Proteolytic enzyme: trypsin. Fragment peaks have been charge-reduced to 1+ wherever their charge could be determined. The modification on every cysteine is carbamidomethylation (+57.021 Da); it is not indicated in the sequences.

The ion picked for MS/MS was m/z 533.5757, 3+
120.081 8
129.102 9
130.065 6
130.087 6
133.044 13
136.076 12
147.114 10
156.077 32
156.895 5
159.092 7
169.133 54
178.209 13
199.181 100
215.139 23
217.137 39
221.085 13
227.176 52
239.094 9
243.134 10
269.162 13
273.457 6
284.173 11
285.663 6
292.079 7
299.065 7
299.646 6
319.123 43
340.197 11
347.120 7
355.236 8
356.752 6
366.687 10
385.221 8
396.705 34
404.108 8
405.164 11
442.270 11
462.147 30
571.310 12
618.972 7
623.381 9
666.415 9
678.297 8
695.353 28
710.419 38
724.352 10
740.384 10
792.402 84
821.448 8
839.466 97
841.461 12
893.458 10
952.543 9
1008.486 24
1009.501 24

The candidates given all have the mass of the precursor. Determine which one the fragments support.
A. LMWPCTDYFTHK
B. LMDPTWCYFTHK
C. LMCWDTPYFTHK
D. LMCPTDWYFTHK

LMCWDTPYFTHK, listed as C. Ion matches (b and y): 4 for A, 4 for B, 9 for C and 5 for D.

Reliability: firm, 99%
Peak assignments: y6 (792.402), a2 (217.137), y6^2 (396.705), internal CWD (462.147), y5 (695.353), y8 (1008.486), immonium C(cam) (133.044), immonium Y (136.076), y2 (284.173), b3 (405.164), y7 (893.458), y1 (147.114), y1-H2O (129.102), immonium F (120.081), y3 (385.221), immonium W (159.092), y1-NH3 (130.087)